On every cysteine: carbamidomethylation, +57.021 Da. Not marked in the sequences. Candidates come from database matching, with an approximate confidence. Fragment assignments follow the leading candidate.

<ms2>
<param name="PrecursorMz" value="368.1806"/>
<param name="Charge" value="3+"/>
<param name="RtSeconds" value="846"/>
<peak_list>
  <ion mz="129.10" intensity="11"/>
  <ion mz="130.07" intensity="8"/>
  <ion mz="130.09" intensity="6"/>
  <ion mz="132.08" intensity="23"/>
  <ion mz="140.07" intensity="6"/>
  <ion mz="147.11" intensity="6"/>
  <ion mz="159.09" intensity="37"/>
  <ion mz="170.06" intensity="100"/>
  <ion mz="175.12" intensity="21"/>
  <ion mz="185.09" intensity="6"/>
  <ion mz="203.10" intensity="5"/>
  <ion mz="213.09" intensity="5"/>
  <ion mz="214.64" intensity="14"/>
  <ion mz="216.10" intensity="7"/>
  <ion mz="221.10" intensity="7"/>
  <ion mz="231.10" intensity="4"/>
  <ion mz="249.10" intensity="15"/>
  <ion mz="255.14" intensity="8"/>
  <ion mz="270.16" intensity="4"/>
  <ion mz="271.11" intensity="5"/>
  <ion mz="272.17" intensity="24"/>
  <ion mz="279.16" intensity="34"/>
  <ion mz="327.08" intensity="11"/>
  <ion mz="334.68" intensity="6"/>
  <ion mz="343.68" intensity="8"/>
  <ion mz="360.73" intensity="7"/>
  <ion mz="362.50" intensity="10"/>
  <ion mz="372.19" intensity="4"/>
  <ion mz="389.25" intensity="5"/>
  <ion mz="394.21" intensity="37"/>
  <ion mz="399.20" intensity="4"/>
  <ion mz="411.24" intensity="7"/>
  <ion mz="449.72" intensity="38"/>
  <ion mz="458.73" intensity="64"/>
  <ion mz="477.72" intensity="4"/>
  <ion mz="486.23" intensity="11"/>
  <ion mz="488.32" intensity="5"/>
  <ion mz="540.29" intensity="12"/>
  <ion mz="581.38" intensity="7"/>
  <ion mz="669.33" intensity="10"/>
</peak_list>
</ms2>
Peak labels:
y1 +R 175.12
y2 +P 272.17
y3(2+) +R 214.64
y4(2+) +E 279.16
y5(2+) +E 343.68
y6(2+) +T 394.21
y7(2+) +E 458.73
y2-17 255.14
y3-17 411.24
y4-17 540.29
y4-18(2+) 270.16
y5-17 669.33
y5-18(2+) 334.68
y7-18(2+) 449.72
precursor-17(3+) 362.50
int. ET-28 203.10
int. ET-18 213.09
int. ET 231.10
imm. W 159.09
Putative peptide: WETEERPR, almost certain, 99%
Mods: none; Calculated mass: 1101.5203 Da; Precursor error: -0.3 ppm; Share of listed intensity explained: 58%; Species: Homo sapiens; Precursor neutral mass: 1101.520 Da; Order taken from the database: none

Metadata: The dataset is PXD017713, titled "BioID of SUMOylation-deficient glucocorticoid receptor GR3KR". The sample was obtained from Homo sapiens. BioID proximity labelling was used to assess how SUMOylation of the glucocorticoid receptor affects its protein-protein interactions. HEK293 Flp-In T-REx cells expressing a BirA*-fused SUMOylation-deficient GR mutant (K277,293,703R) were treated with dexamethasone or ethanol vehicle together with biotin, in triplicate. Conditions of this sample: strain: Flp-In 293 T-REx; material: cells; genotype: BirA*-GR3KR SUMOylation-deficient glucocorticoid receptor (K277,293,703R), tetracycline-inducible; treatment: dexamethasone; time: 6 h; extract: Strep-Tactin biotin pull-down. Enzymatic digestion was performed using trypsin. The fragmentation method was HCD, and the measurements were made on LTQ Orbitrap Elite.